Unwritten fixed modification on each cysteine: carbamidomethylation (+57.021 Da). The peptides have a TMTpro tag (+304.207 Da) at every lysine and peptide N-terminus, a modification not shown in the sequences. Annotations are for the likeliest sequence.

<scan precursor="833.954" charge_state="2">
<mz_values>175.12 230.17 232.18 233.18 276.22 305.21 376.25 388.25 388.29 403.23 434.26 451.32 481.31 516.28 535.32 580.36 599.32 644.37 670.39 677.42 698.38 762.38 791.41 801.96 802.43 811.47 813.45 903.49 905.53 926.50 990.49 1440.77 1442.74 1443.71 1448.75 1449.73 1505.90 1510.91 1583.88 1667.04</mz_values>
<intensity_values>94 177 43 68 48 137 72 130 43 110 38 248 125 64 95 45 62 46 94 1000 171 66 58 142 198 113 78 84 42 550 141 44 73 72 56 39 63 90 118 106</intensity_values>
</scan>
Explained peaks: y3 = 677.42; b5-CH4SO = 926.50; y1 = 451.32; b3-CH4SO = 698.38; precursor-CH4SO++ = 801.96; b5 = 990.49; cleaved tag = 305.21; b4-CH4SO = 811.47; b2-CH4SO = 535.32; b3 = 762.38; b2 = 599.32; y2 = 580.36; y5 = 905.53
Possible peptides:
1. M[+15.9949]FYIDPEK (99%)
Mods: oxidation on M1
Calculated monoisotopic mass: 1665.8933 Da
Matched intensity: 56%
From protein: Cadherin-13 (CDH13, P55290)
Position in protein: 298-305
Species: Homo sapiens
Measured neutral mass: 1665.893 Da
Cleavage: one end was not made by the enzyme

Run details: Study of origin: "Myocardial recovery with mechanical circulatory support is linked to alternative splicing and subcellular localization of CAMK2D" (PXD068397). The sample was prepared from Homo sapiens. Protease used: trypsin. The instrument in this experiment was Q Exactive HF-X. Fragments with a clear isotope pattern were recalculated as singly charged ions.